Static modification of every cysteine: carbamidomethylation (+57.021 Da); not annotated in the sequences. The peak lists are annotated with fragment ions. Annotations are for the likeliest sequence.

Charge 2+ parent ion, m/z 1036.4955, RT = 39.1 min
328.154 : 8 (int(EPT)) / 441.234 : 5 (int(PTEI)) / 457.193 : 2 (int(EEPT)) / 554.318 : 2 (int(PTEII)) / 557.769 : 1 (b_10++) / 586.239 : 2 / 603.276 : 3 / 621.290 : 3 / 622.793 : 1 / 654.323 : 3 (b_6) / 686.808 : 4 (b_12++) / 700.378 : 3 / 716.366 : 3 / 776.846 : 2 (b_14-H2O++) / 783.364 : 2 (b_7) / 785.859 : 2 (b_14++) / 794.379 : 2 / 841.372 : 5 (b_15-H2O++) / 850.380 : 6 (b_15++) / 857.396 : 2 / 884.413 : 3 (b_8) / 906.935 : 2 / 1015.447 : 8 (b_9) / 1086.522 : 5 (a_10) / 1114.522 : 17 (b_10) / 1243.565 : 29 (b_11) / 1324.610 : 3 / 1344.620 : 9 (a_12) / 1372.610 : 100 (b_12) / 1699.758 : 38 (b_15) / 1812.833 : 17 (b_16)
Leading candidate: VDRPADETMVEEPTEIIGA
Posterior probability: 99%
Modified residues: none | Calculated monoisotopic mass: 2070.9780 Da | Matched intensity: 92% | Cleavages seen: 10 of 18 | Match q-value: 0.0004 | Order taken from the database: V1-D6, P13-T14, I17-A19

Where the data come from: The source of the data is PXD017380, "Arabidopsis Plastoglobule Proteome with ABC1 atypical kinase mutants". Sample species: Arabidopsis thaliana. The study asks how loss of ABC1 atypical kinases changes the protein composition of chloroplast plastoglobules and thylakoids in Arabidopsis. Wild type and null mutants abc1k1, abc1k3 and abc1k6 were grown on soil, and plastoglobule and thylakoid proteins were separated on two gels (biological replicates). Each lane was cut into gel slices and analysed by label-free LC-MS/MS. Conditions of this sample: strain: Col-0; time: 2.5 weeks growth; medium: soil, 16 hour photoperiod. Digestion of the proteins employed trypsin. Mass spectrometer: Q Exactive.